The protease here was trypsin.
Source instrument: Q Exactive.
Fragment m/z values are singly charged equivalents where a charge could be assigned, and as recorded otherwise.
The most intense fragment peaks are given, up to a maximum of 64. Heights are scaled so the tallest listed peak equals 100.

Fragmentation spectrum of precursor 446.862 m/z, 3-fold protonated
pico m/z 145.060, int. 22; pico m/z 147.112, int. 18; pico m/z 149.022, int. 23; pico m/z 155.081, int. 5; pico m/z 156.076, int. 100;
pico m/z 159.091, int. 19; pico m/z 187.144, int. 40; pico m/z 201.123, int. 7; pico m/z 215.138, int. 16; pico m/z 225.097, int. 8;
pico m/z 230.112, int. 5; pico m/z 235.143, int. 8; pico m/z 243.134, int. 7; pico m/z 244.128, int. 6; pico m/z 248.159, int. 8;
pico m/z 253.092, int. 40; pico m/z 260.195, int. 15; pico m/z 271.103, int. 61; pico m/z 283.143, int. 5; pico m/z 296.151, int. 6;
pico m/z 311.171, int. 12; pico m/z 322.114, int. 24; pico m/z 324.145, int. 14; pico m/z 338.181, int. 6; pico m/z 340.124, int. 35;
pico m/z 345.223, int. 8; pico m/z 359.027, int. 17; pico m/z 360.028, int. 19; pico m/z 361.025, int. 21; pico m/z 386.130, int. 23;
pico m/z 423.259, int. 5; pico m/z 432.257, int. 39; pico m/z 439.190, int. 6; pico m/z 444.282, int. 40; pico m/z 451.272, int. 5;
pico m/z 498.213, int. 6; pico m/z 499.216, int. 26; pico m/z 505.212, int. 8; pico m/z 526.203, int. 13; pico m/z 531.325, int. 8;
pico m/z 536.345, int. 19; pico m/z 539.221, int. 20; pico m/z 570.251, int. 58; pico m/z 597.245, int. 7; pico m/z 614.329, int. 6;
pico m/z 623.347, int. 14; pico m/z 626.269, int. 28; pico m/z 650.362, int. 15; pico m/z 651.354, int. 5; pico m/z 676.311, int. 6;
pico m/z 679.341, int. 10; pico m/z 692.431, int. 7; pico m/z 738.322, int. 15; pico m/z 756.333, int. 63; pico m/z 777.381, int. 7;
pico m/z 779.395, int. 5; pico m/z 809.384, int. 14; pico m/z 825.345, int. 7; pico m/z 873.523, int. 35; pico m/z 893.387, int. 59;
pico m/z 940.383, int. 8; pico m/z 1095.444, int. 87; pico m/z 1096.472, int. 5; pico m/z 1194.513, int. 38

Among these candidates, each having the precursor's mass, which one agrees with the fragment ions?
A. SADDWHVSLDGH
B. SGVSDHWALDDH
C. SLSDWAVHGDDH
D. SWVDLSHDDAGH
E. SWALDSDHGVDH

B, namely SGVSDHWALDDH. How many b and y ions does each candidate match? 2 for A, 12 for B, 5 for C, 2 for D and 3 for E.

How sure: 99%
Matched peaks: 145.060 b2, 156.076 y1, 159.091 W immonium, 244.128 b3, 253.092 y2-H2O, 271.103 y2, 296.151 int HW-CO, 322.114 int SDH-H2O, 324.145 int HW, 340.124 int SDH, 386.130 y3, 439.190 int VSDH, 499.216 y4, 526.203 int SDHW, 539.221 y9-H2O++, 570.251 y5, 626.269 y11++, 738.322 y6-H2O, 756.333 y6, 893.387 y7, 1095.444 y9, 1194.513 y10